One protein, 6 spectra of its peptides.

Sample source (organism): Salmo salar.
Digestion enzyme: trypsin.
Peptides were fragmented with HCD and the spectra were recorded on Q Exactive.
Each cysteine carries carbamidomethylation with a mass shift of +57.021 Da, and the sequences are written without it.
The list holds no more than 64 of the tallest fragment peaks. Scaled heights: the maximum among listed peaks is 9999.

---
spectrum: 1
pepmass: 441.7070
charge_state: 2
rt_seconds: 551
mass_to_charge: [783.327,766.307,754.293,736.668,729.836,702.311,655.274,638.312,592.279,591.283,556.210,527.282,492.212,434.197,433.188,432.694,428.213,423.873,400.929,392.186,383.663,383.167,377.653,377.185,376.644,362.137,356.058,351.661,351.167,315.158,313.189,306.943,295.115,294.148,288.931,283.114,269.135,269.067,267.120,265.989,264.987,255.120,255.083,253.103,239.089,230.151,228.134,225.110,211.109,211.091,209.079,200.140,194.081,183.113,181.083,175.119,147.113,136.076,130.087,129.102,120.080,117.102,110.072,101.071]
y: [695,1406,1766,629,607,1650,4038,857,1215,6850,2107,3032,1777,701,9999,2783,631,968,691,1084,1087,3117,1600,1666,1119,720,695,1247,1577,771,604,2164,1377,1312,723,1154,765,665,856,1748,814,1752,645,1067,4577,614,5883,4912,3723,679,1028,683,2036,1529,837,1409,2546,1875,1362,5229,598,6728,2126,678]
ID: VQVDM(ox)M(ox)K
Confidence in the match: very strong, 99%
Assigned peaks: 101.071 (imm Q), 129.102 (y1-H2O), 130.087 (y1-NH3), 147.113 (y1), 200.140 (a2), 211.109 (b2-NH3), 228.134 (b2), 230.151 (y2-CH4SO), 294.148 (y2), 362.137 (internal VDM(ox)), 377.185 (y3-CH4SO), 383.167 (y6-H2O 2+), 383.663 (y6-NH3 2+), 433.188 (prec-NH3 2+), 492.212 (y4-CH4SO), 556.210 (y4), 591.283 (y5-CH4SO), 655.274 (y5), 766.307 (y6-NH3)

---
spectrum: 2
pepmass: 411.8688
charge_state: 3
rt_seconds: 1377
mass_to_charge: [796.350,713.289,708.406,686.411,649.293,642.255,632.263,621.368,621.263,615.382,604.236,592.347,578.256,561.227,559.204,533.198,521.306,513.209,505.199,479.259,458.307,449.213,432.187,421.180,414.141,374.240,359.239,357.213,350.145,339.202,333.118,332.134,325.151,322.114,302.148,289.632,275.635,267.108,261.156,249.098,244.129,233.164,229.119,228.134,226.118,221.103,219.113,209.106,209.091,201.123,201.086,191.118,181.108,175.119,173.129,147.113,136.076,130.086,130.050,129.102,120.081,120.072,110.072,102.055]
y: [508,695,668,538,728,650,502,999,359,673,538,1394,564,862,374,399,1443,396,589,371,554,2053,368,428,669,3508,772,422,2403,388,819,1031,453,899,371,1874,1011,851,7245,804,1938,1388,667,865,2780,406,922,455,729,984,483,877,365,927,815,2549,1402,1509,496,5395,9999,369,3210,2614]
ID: M(ox)EHVEAFINK
Confidence in the match: very strong, 99%
Assigned peaks: 102.055 (imm E), 110.072 (imm H), 120.081 (imm F), 129.102 (y1-H2O), 130.086 (y1-NH3), 147.113 (y1), 191.118 (internal AF-CO), 201.086 (internal EA), 201.123 (internal VE-CO), 219.113 (internal AF), 228.134 (internal IN), 229.119 (internal VE), 244.129 (y2-NH3), 249.098 (internal EH-H2O), 261.156 (y2), 267.108 (internal EH), 350.145 (b3-CH4SO), 357.213 (y3-NH3), 374.240 (y3), 414.141 (b3), 449.213 (b4-CH4SO), 479.259 (y8 2+), 513.209 (b4), 521.306 (y4), 578.256 (b5-CH4SO), 592.347 (y5), 642.255 (b5), 649.293 (b6-CH4SO), 713.289 (b6)

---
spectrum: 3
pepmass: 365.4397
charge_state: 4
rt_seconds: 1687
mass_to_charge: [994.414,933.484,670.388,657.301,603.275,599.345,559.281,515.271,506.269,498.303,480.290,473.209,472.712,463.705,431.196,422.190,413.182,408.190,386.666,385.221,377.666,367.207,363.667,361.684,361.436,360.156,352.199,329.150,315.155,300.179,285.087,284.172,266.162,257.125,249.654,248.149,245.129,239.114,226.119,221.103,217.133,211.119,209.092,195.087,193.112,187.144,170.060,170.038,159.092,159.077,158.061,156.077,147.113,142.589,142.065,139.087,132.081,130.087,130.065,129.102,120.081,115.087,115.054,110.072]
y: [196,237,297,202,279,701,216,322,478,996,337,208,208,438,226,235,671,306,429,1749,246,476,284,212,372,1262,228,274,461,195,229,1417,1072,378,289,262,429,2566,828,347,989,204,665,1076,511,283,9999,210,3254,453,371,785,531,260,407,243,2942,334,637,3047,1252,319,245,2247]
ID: WDKPFDATLTHK
Confidence in the match: very strong, 99%
Assigned peaks: 110.072 (imm H), 120.081 (imm F), 129.102 (y1-H2O), 130.087 (y1-NH3), 142.589 (y2 2+), 147.113 (y1), 159.092 (imm W), 193.112 (y3 2+), 249.654 (y4 2+), 266.162 (y2-H2O), 284.172 (y2), 300.179 (y5 2+), 352.199 (internal LTH), 360.156 (internal PFD), 367.207 (y3-H2O), 385.221 (y3), 386.666 (b6-NH3 2+), 413.182 (b3-NH3), 422.190 (b7-NH3 2+), 472.712 (b8-NH3 2+), 480.290 (y4-H2O), 498.303 (y4), 506.269 (y9-H2O 2+), 515.271 (y9 2+), 599.345 (y5), 657.301 (b5-NH3), 670.388 (y6)

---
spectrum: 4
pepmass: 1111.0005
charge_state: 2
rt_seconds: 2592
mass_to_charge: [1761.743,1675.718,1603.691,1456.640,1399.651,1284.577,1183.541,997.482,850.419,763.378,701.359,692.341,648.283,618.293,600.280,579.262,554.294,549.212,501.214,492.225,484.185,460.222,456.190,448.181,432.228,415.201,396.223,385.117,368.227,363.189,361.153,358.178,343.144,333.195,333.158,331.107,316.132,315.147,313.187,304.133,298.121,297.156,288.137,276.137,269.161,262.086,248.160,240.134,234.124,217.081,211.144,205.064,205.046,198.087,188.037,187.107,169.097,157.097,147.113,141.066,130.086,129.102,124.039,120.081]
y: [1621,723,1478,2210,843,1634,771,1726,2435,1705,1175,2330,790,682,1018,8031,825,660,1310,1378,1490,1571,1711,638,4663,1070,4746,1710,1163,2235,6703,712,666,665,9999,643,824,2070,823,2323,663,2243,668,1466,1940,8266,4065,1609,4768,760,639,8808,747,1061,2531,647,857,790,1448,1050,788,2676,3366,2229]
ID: GM(ox)GVVSAFGDTADFSAISEDTK
Confidence in the match: very strong, 99%
Assigned peaks: 120.081 (imm F), 129.102 (y1-H2O), 130.086 (y1-NH3), 141.066 (b2-CH4SO), 147.113 (y1), 157.097 (internal GV), 169.097 (internal VS-H2O), 187.107 (internal VS), 198.087 (b3-CH4SO), 205.064 (b2), 217.081 (internal DT), 248.160 (y2), 262.086 (b3), 297.156 (b4-CH4SO), 304.133 (internal M(ox)GV), 333.158 (a4), 343.144 (b4-H2O), 361.153 (b4), 363.189 (y3), 396.223 (b5-CH4SO), 432.228 (a5), 460.222 (b5), 492.225 (y4), 554.294 (b7-CH4SO), 579.262 (y5), 600.280 (b7-H2O), 618.293 (b7), 692.341 (y6), 701.359 (b8-CH4SO), 763.378 (y7), 850.419 (y8), 997.482 (y9), 1183.541 (y11), 1284.577 (y12), 1456.640 (y14), 1603.691 (y15)

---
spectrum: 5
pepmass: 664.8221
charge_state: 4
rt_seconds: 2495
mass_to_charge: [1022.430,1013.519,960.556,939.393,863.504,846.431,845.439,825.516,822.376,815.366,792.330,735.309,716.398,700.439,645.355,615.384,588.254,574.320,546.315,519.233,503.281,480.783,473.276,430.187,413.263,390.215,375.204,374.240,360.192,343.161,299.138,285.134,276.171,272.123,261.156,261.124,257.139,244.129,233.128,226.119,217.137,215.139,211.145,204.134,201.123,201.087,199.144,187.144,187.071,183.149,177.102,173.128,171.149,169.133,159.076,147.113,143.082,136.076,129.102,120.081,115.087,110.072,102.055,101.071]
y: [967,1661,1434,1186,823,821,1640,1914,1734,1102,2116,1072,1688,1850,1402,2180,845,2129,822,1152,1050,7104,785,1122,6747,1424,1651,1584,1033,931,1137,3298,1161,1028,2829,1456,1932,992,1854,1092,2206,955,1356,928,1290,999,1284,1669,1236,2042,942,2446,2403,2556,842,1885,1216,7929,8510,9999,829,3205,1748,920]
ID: HFYASEGFTVDFKNPAEAAAEINK
Confidence in the match: very strong, 99%
Assigned peaks: 102.055 (imm E), 110.072 (imm H), 115.087 (internal AA-CO), 120.081 (imm F), 129.102 (y1-H2O), 136.076 (imm Y), 143.082 (internal AA), 147.113 (y1), 159.076 (internal AS), 173.128 (internal TV-CO), 187.071 (internal EG), 201.087 (internal AE), 201.123 (internal TV), 244.129 (y2-NH3), 257.139 (a2), 261.156 (y2), 272.123 (internal AEA), 276.171 (internal FK), 285.134 (b2), 343.161 (internal AEAA), 374.240 (y3), 390.215 (internal FKN), 430.187 (b3-H2O), 503.281 (y4), 519.233 (b4), 574.320 (y5), 588.254 (b5-H2O), 645.355 (y6), 716.398 (y7), 735.309 (b6), 792.330 (b7), 822.376 (b14 2+), 845.439 (y8), 939.393 (b8), 1013.519 (y10), 1022.430 (b9-H2O)

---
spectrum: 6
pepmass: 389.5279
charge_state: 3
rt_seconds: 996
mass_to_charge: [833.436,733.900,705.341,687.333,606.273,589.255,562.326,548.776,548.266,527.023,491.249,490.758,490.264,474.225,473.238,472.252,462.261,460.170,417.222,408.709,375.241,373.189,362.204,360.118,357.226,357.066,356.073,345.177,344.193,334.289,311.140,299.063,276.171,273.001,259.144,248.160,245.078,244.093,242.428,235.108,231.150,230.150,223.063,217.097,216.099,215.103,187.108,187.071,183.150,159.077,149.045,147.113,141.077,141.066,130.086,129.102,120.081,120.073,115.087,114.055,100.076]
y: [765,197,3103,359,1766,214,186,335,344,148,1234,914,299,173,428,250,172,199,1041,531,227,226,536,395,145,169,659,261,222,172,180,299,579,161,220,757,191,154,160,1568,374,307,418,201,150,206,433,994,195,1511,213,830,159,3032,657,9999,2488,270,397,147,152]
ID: ADFKVDENTK
Confidence in the match: very strong, 99%
Assigned peaks: 120.081 (imm F), 129.102 (y1-H2O), 130.086 (y1-NH3), 147.113 (y1), 159.077 (a2), 187.071 (b2), 187.108 (internal VD-CO), 215.103 (internal VD), 216.099 (internal NT), 230.150 (y2-H2O), 244.093 (internal EN), 245.078 (internal DE), 248.160 (y2), 276.171 (internal FK), 344.193 (y3-H2O), 345.177 (y3-NH3), 362.204 (y3), 375.241 (internal FKV), 408.709 (y7-NH3 2+), 417.222 (y7 2+), 460.170 (internal DENT), 473.238 (y4-H2O), 490.264 (internal DFKV), 490.758 (y8 2+), 491.249 (y4), 548.266 (y9 2+), 606.273 (y5), 687.333 (y6-H2O), 705.341 (y6), 833.436 (y7)

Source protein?
Alpha-1-antitrypsin homolog (LOC106608112, A0A1S3SAE4).

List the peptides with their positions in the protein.
HFYASEGFTVDFKNPAEAAAEINK (168-191), WDKPFDATLTHK (226-237), ADFKVDENTK (238-247), VQVDMMK (248-254), MEHVEAFINK (292-301), GMGVVSAFGDTADFSAISEDTK (337-358).

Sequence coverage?
20% of the protein: 85 of 426 residues.